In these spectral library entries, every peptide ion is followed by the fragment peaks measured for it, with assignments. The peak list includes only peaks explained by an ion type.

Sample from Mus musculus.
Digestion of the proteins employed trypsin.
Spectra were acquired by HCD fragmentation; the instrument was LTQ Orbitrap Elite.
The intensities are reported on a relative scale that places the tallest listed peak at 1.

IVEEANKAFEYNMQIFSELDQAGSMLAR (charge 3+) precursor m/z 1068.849
120.081/0.329 Imm-F
136.076/0.390 Imm-Y
175.119/0.307 y1+
185.164/0.429 a2+
213.159/0.319 b2+
634.335/0.604 y6+
704.845/0.198 b12++
705.362/0.387 y7+
770.364/0.224 b13++
770.859/0.270 b13++ iso1
833.426/0.591 y8+
855.458/0.218 b8+
948.452/0.818 y9+
955.457/0.481 b16-H2O++
1002.524/0.228 b9+
1061.535/0.564 y10+
1131.573/0.423 b10+
1190.578/0.209 y11+
1277.613/0.716 y12+
1294.652/0.226 b11+
1408.679/0.226 b12+
1424.673/1.000 y13+
1537.775/0.245 y14+
Posterior probability: 0.99